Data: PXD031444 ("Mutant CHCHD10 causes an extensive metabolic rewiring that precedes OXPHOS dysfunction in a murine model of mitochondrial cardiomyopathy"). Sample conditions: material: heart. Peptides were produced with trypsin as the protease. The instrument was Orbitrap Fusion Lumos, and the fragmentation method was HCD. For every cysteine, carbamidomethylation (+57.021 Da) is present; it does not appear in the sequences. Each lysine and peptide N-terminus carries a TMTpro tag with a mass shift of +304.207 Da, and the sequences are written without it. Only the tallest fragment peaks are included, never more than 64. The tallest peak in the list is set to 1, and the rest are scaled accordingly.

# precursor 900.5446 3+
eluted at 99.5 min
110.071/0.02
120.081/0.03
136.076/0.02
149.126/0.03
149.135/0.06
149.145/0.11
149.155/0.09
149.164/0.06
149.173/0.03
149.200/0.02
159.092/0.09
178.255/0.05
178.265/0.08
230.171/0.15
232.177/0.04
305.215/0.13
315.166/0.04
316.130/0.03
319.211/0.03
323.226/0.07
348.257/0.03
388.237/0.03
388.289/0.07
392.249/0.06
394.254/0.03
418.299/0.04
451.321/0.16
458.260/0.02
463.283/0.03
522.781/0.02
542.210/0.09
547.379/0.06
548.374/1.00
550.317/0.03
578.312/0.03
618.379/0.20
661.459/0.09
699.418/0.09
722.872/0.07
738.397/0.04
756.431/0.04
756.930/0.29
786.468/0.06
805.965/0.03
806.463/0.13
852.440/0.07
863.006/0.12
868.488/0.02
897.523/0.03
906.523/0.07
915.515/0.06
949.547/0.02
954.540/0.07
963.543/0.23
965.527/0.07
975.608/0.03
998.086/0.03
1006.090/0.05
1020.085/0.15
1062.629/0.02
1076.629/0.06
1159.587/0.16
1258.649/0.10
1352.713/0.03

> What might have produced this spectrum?
SASSTNLKDVLSNLIPK
ID confidence: 99%

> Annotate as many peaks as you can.
305.22 [cleaved tag], 315.17 [internal-LSN], 392.25 [b1], 451.32 [y1], 463.28 [b2], 548.37 [y2], 550.32 [b3], 661.46 [y3], 699.42 [b8^2], 738.40 [b5], 756.93 [b9^2], 806.46 [b10^2], 852.44 [b6], 863.01 [b11^2], 897.52 [b12-H2O^2], 906.52 [b12^2], 954.54 [b13-H2O^2], 963.54 [b13^2], 965.53 [b7], 975.61 [y6], 1020.09 [b14^2], 1076.63 [b15^2]

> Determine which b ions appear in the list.
b1, b2, b3, b5, b6, b7, b8, b9, b10, b11, b12, b13, b14 and b15.

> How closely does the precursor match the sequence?
Taking 900.5423 as the calculated m/z, the error equals +2.6 ppm.

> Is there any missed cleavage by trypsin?
1 skipped, after K8.

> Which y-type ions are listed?
y1, y2, y3 and y6.